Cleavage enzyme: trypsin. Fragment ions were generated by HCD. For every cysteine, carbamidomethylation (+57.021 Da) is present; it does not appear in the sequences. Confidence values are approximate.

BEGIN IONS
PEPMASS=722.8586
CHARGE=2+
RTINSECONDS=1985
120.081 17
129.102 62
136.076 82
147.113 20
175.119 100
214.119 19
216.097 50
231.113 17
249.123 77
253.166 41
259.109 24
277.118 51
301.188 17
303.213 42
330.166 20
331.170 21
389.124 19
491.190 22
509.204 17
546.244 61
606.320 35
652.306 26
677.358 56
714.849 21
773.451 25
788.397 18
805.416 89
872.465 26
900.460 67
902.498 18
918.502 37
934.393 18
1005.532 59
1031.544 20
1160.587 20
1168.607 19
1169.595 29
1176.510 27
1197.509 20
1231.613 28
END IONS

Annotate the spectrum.
* 120.08 = imm F
* 136.08 = imm Y
* 175.12 = y1
* 249.12 = a2
* 259.11 = b2-18
* 277.12 = b2
* 303.21 = y2
* 509.20 = b4-18
* 606.32 = y5
* 677.36 = y6
* 805.42 = y7
* 918.50 = y8
* 1005.53 = y9

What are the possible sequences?
EFYSLQASSEKR
Match confidence: confident

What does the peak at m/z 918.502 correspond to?
m/z 918.502 is due to y8, that is, the last 8 residues (LQASSEKR), charge 1+.

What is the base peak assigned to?
Peak m/z 175.119 -> y1: the last residue (R), charge 1+.

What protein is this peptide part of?
Progesterone-induced-blocking factor 1 (PIBF1, Q8WXW3), residues 501 to 512.

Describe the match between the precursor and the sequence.
The error is +2.2 ppm, given a calculated m/z of 722.8570.